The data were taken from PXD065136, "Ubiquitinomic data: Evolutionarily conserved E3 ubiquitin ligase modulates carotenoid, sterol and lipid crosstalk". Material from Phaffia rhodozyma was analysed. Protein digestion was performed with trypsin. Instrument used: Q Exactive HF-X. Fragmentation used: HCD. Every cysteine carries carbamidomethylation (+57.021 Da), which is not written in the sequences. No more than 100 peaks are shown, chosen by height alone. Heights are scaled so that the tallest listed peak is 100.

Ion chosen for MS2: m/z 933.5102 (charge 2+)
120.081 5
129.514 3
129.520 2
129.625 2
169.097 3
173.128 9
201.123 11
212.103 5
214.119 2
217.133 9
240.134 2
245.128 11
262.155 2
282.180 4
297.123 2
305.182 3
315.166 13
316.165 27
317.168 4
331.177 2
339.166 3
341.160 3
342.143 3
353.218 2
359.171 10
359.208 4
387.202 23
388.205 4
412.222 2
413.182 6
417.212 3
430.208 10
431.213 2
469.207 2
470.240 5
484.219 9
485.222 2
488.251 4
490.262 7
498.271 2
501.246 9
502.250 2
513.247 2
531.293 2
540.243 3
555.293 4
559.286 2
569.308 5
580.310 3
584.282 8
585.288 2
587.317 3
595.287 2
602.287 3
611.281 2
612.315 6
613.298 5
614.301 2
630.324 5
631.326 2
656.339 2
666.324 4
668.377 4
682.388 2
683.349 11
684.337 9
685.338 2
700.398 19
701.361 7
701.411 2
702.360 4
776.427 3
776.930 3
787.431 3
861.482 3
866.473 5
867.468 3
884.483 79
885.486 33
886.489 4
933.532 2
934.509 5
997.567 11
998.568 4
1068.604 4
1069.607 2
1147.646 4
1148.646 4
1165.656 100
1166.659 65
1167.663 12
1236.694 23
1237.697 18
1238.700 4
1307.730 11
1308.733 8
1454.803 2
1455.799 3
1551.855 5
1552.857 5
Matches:
- TVNPFAAPAIPSPLGQGTK	99%
Mods: none | Elemental formula: C85H136N22O25 | Theoretical neutral mass: 1865.0047 Da | Precursor error: +0.6 ppm | Share of listed intensity explained: 84% | Cleavages seen: 13 of 18 | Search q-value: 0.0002 | Organism: Phaffia rhodozyma | Measured neutral mass: 1865.006 Da | Residues whose order the peaks leave open: T1-V2, P13-L14, G15-Q16, G17-K19
Ions assigned: y3 at 305.182, y5 at 490.262, y7 at 700.398, y8 at 787.431, y9 at 884.483, y10 at 997.567, y11 at 1068.604, y12 at 1165.656, y13 at 1236.694, y14 at 1307.730, y15 at 1454.803, y16 at 1551.855, y16++ at 776.427, b2 at 201.123, b3 at 315.166, b4 at 412.222, b5 at 559.286, b6 at 630.324, b7 at 701.361, y7-H2O at 682.388, y9-H2O at 866.473, y12-H2O at 1147.646, b6-H2O at 612.315, b6-NH3 at 613.298, b7-H2O at 683.349, b7-NH3 at 684.337, a2 at 173.128, a5 at 531.293, int. AP at 169.097, int. NP at 212.103, int. VN at 214.119, int. PF-CO at 217.133, int. AAP at 240.134, int. PF at 245.128, int. PAI at 282.180, int. PFA at 316.165, int. APAI at 353.218, int. NPF at 359.171, int. PFAA at 387.202, int. NPFA at 430.208, int. PFAAPA at 555.293, int. PSPLGQ at 580.310, immonium F at 120.081, int. PFA 13C at 317.168, int. PFAA 13C at 388.205, int. NPFA 13C at 431.213, b6-NH3 13C at 614.301, b6 13C at 631.326, b7-NH3 13C at 685.338, b7 13C at 702.360, y16++ 13C at 776.930, y9 13C at 885.486, y9 13C2 at 886.489, y10 13C at 998.568, y11 13C at 1069.607, y12-H2O 13C at 1148.646, y12 13C at 1166.659, y12 13C2 at 1167.663, y13 13C at 1237.697, y13 13C2 at 1238.700, y14 13C at 1308.733, y15 13C at 1455.799, y16 13C at 1552.857